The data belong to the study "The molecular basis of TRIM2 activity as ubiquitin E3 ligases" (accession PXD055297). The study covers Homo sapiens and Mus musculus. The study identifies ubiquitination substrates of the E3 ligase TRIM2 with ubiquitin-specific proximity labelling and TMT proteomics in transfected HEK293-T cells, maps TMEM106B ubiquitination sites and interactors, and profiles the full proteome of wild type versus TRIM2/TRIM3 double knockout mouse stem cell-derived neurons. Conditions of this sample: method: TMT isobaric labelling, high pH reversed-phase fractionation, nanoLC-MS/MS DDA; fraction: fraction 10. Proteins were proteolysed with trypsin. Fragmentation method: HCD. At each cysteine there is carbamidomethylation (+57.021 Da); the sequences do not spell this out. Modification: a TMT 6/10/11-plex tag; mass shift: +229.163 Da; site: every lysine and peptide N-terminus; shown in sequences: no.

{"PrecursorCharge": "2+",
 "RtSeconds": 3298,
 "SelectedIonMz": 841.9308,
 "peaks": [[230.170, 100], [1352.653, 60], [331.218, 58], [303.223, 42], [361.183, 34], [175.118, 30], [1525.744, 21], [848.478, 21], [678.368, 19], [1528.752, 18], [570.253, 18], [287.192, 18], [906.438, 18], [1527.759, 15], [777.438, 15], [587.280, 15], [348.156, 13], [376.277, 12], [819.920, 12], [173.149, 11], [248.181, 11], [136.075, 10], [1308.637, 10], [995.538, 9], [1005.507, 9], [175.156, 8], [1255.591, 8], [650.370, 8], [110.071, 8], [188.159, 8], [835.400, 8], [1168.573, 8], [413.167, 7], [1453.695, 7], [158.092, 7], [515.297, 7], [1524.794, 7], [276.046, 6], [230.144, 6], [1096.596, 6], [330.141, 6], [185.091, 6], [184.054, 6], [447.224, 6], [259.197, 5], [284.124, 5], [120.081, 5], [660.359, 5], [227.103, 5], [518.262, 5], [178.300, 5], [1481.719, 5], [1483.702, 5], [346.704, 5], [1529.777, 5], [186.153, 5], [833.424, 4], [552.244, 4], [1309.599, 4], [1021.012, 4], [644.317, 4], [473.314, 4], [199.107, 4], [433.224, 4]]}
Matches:
1) TPSYVAFTPEGER, probability 99%
Theoretical neutral mass: 1681.8514 Da
Precursor mass error: -2.6 ppm
Matched intensity: 70%
Bonds covered: 10 of 12
What each peak is: 230.170 is tag ion | 1352.653 is y12 | 331.218 is b1 | 303.223 is a1 | 361.183 is y3 | 175.118 is y1 | 848.478 is b6 | 678.368 is b4 | 570.253 is y5-NH3 | 906.438 is y8 | 777.438 is b5 | 587.280 is y5 | 348.156 is internal PSY | 136.075 is immonium Y | 995.538 is b7 | 1005.507 is y9 | 1255.591 is y11 | 650.370 is a4 | 835.400 is y7 | 1168.573 is y10 | 413.167 is internal PEGE | 158.092 is y1-NH3 | 515.297 is b3 | 1096.596 is b8 | 185.091 is internal PS | 447.224 is internal PSYV | 284.124 is internal PEG | 120.081 is immonium F | 660.359 is b4-H2O | 227.103 is internal PE | 518.262 is internal PSYVA | 833.424 is precursor-NH3++ | 199.107 is internal TP